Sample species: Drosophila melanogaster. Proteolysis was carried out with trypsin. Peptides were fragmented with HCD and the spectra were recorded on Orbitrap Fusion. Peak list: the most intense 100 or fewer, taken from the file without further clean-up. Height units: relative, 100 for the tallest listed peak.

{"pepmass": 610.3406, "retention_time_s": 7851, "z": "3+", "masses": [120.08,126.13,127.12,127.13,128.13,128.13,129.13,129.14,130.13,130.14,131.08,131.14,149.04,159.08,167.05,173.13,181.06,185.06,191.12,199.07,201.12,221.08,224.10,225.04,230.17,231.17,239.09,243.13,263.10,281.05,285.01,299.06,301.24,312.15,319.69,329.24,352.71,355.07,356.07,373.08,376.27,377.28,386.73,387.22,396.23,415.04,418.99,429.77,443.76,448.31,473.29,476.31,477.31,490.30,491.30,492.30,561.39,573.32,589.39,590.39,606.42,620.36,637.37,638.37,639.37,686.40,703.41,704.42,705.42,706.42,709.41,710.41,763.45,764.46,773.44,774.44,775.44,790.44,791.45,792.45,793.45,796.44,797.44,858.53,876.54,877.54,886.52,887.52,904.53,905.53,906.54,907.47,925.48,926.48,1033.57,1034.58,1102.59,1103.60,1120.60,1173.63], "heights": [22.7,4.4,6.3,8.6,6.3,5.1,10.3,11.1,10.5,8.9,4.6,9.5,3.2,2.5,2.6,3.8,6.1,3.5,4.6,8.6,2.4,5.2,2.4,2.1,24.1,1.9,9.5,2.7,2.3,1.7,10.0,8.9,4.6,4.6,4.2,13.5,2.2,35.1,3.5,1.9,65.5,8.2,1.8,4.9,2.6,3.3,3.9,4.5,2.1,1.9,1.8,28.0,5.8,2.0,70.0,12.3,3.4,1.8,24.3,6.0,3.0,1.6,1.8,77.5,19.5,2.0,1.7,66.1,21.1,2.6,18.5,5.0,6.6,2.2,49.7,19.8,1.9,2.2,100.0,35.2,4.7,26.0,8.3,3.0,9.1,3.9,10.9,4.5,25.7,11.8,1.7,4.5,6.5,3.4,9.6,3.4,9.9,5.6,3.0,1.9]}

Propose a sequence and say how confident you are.
  [TMT6plex]-VFIDSLESAFDK[TMT6plex], 0.99

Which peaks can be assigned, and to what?
immonium F (120.08) | reporter (126.13) | reporter (127.12) | reporter (127.13) | reporter (128.13) | reporter (128.13) | reporter (129.13) | reporter (129.14) | reporter (130.13) | reporter (130.14) | int. SA-CO (131.08) | reporter (131.14) | int. SA (159.08) | int. SL-CO (173.13) | int. SL (201.12) | whole tag (230.17) | whole tag M+1 (231.17) | int. LE (243.13) | int. FD (263.10) | a1 (301.24) | y3++ (319.69) | b1 (329.24) | y1 (376.27) | y1 M+1 (377.28) | a2 (448.31) | y2-H2O (473.29) | b2 (476.31) | b2 M+1 (477.31) | y2 (491.30) | y2 M+1 (492.30) | a3 (561.39) | b3 (589.39) | b3 M+1 (590.39) | y3-H2O (620.36) | y3 (638.37) | y3 M+1 (639.37) | b4-H2O (686.40) | b4 (704.42) | b4 M+1 (705.42) | b4 M+2 (706.42) | y4 (709.41) | y4 M+1 (710.41) | a5 (763.45) | a5 M+1 (764.46) | b5-H2O (773.44) | b5-H2O M+1 (774.44) | b5-H2O M+2 (775.44) | b5 (791.45) | b5 M+1 (792.45) | b5 M+2 (793.45) | y5 (796.44) | y5 M+1 (797.44) | a6 (876.54) | a6 M+1 (877.54) | b6-H2O (886.52) | b6-H2O M+1 (887.52) | b6 (904.53) | b6 M+1 (905.53) | b6 M+2 (906.54) | y6-H2O (907.47) | y6 (925.48) | y6 M+1 (926.48) | b7 (1033.57) | b7 M+1 (1034.58) | b8-H2O (1102.59) | b8-H2O M+1 (1103.60) | b8 (1120.60) | b9-H2O (1173.63)